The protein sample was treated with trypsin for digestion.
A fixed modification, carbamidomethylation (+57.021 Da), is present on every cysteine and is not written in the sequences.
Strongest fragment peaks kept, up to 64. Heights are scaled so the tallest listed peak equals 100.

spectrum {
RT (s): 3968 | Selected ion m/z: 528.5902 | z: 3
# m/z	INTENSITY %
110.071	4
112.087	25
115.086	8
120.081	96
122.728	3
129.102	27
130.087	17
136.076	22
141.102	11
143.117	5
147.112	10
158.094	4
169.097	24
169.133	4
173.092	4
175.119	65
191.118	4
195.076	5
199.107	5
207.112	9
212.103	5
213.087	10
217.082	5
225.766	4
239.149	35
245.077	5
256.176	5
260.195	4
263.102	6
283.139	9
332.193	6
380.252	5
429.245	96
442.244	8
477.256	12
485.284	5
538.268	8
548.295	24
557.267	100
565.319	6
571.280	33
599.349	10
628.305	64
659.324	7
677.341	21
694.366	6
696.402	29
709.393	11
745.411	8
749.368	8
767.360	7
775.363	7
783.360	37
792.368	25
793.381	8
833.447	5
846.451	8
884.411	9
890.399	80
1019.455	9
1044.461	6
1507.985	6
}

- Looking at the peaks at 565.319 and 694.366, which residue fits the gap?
  The gap comes to 129.047. The residue that fits is glutamate (E), residue mass 129.043.

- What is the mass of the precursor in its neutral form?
  1582.749 Da, i.e. (m/z − 1.00728) × 3.

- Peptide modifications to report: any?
  None.

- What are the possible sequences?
  - VREGDAFDEAYRR, 99%

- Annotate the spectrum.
  112.087 Imm-R-NH3, 120.081 b2-NH3++, 136.076 Imm-Y, 158.094 y1-NH3, 175.119 y1, 217.082 int(DE-CO), 239.149 b2-NH3, 245.077 int(DE), 256.176 b2, 263.102 int(FD), 442.244 b4, 477.256 y3-NH3, 548.295 y4-NH3, 557.267 b5, 565.319 y4, 628.305 b6, 677.341 y5-NH3, 694.366 y5, 792.368 y6-NH3, 890.399 b8

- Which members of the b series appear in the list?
  b2, b4, b5, b6 and b8.

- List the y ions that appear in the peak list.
  y1, y4 and y5.

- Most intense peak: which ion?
  Peak m/z 557.267 -> b5: the first 5 residues (VREGD), charge 1+.